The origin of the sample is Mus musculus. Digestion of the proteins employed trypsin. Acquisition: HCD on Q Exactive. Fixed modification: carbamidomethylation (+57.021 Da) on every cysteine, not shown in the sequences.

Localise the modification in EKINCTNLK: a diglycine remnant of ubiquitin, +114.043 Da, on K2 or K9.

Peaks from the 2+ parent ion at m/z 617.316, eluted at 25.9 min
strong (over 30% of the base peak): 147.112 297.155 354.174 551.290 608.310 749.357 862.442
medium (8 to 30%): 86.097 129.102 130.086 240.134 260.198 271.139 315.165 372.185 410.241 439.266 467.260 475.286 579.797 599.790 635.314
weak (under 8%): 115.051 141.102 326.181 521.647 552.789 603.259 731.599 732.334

The signal assigned to y1 at 147.112, y5 at 635.314 and y7 at 862.442 is compatible with K2 and not with K9. The position is K2, as in EK[GG]INCTNLK.

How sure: confident, 99%
Peak labels:
ion	m/z
Imm-L/I	86.097
y1-H2O	129.102
y1-NH3	130.086
y1	147.112
y2	260.198
b2-H2O	354.174
b2	372.185
b3-H2O	467.260
y4	475.286
y8^2+	552.789
precursor-H2O^2+	608.310
y5	635.314
y6-NH3	732.334
y6	749.357
y7	862.442